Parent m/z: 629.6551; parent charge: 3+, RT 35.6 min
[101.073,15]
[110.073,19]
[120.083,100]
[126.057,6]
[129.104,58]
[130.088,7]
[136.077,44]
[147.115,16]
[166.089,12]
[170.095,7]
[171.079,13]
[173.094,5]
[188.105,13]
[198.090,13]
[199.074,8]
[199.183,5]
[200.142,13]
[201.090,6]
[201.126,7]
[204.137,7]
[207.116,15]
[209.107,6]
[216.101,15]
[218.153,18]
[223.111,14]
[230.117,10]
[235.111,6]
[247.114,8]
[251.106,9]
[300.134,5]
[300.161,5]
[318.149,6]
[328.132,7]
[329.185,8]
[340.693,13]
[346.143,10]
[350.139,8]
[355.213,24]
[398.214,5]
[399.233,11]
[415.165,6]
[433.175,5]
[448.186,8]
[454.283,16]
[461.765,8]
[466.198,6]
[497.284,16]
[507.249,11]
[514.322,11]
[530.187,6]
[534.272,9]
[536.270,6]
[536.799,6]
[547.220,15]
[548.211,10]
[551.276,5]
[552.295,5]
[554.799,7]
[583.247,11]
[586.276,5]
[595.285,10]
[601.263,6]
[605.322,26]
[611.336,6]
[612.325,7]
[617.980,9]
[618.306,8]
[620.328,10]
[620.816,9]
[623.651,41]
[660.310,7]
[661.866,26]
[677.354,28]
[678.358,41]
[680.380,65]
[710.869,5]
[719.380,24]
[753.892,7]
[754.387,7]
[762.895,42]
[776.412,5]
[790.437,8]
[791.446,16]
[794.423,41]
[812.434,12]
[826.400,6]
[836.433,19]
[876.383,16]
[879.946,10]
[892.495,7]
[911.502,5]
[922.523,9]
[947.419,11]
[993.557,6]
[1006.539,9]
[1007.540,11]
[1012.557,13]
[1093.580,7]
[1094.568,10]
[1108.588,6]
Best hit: QSFSDLTDAKNPEVHAK, 0.99
Precursor mass error: +14.0 ppm | Share of listed intensity explained: 63% | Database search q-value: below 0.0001 | Order taken from the database: P12-E13
Peak annotations: 147.115 -> y_1; 218.153 -> y_2; 355.213 -> y_3; 454.283 -> y_4; 680.380 -> y_6; 340.693 -> y_6++; 794.423 -> y_7; 922.523 -> y_8; 461.765 -> y_8++; 993.557 -> y_9; 497.284 -> y_9++; 1108.588 -> y_10; 554.799 -> y_10++; 605.322 -> y_11++; 661.866 -> y_12++; 719.380 -> y_13++; 762.895 -> y_14++; 836.433 -> y_15++; 879.946 -> y_16++; 216.101 -> b_2; 129.104 -> y_1-H2O; 130.088 -> y_1-NH3; 200.142 -> y_2-H2O; 201.126 -> y_2-NH3; 776.412 -> y_7-H2O; 710.869 -> y_13-NH3++; 753.892 -> y_14-H2O++; 754.387 -> y_14-NH3++; 198.090 -> b_2-H2O; 199.074 -> b_2-NH3; 346.143 -> b_3-NH3; 433.175 -> b_4-NH3; 547.220 -> b_5-H2O; 548.211 -> b_5-NH3; 660.310 -> b_6-H2O; 876.383 -> b_8-H2O; 947.419 -> b_9-H2O; 595.285 -> b_11-H2O++; 826.400 -> b_15-H2O++; 101.073 -> a_1; 188.105 -> a_2; 623.651 -> p-H2O+++; 207.116 -> internal-SF-CO; 209.107 -> internal-HA; 235.111 -> internal-SF; 350.139 -> internal-FSD; 534.272 -> internal-PEVHA; 110.073 -> Imm-H; 120.083 -> Imm-F

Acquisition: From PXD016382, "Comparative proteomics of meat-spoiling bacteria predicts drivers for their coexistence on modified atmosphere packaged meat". Sample details: material: bacterial cells; medium: meat simulation medium; time: exponential growth phase. The protease used was trypsin. The spectra come from Q Exactive HF-X, and fragmentation was by HCD.